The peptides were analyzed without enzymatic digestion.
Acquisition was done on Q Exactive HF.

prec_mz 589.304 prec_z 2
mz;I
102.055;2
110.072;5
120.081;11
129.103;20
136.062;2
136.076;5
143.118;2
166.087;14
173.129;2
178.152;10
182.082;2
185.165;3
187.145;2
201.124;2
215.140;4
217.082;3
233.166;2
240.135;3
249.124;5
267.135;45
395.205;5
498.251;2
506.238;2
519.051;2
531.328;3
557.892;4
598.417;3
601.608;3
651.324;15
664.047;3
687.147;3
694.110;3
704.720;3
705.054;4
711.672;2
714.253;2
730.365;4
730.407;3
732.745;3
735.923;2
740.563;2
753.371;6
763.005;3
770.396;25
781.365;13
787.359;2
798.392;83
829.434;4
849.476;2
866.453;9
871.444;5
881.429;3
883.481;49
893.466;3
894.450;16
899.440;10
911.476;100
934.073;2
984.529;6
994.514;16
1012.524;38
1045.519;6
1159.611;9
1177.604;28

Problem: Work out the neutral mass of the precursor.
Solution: The neutral mass is 1176.593 Da, from (m/z − 1.00728) × 2.

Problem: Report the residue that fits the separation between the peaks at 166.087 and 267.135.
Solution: Here the gap is 101.048, a match for threonine (T) with its residue mass of 101.048.

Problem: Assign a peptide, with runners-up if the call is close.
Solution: {"KEHQQFITF": 0.99}

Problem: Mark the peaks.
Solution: imm(E) 102.055; imm(H) 110.072; imm(F) 120.081; y1 166.087; internal IT-28 187.145; internal IT 215.140; b2-18 240.135; y2-18 249.124; y2 267.135; b3 395.205; b8-17^2 498.251; b4-17 506.238; b5 651.324; a6 770.396; b6-17 781.365; b6 798.392; a7 883.481; b7-18 893.466; b7-17 894.450; b7 911.476; a8 984.529; b8-18 994.514; b8 1012.524; p 1177.604